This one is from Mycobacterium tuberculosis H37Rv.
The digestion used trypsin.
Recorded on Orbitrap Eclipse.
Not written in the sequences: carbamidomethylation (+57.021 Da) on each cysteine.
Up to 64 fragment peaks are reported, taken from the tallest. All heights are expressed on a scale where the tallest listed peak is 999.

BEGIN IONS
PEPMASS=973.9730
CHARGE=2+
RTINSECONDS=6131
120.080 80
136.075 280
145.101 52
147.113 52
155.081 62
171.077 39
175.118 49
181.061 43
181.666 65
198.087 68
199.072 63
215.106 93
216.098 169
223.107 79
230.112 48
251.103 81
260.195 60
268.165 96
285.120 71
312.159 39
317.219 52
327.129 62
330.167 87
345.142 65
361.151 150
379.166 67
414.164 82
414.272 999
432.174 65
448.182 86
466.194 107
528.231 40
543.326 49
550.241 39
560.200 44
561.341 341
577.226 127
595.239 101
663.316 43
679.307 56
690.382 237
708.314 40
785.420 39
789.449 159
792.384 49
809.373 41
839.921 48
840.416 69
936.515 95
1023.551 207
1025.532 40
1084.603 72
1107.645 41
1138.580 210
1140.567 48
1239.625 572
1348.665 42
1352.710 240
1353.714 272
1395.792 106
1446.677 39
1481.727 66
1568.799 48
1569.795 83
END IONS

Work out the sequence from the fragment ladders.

Taking the precursor at m/z 973.9730 with its charge of 2+, we get a neutral mass of 1945.931 Da.

y series (read from the C-terminus; start 19.018, water plus a proton):
y1 147.113: +128.095 = K
y2 260.195: +113.082 = L/I
y3 317.219: +57.024 = G
y4 414.272: +97.053 = P
y5 561.341: +147.069 = F
y6 690.382: +129.041 = E
y7 789.449: +99.067 = V
y8 936.515: +147.066 = F
y9 1023.551: +87.036 = S
y10 1138.580: +115.029 = D
y11 1239.625: +101.045 = T
y12 1352.710: +113.085 = L/I
y14 1568.799: +216.089 = a gap consistent with D + T, or E + S
The last y ion falls 378.14 short of MH+, which corresponds to a stretch of undetermined residues

b series, N-terminal residue first, counted from a proton (1.007):
b2 251.103: +250.096 = a gap consistent with S + Y
b3 379.166: +128.063 = Q
b4 466.194: +87.028 = S
b5 595.239: +129.045 = E
b6 708.314: +113.075 = L/I
b7 809.373: +101.059 = T

From these steps alone: <250.096>QSELTDSFVEFPGLK. Mass does not tell L from I, so L stands for either.

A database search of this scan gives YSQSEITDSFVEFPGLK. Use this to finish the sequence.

250.096 = YS (calculated 250.095)
The peptide's calculated mass is 1945.931 Da.

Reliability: 0.99
What each peak is:
immonium F 120.080
immonium Y 136.075
y1 147.113
PG internal 155.081
SQ-H2O internal 198.087
SQ internal 216.098
a2 223.107
b2 251.103
y2 260.195
PGL internal 268.165
y3 317.219
QSE-H2O internal 327.129
SEI internal 330.167
QSE internal 345.142
b3-H2O 361.151
b3 379.166
y4 414.272
SQSE internal 432.174
b4-H2O 448.182
b4 466.194
y5 561.341
b5-H2O 577.226
b5 595.239
y6 690.382
b6 708.314
y7 789.449
b7 809.373
y15-H2O 2+ 839.921
y15-NH3 2+ 840.416
y8 936.515
y9 1023.551
y10 1138.580
y11 1239.625
y12 1352.710
y12 isotope 1353.714
y14 1568.799
y14 isotope 1569.795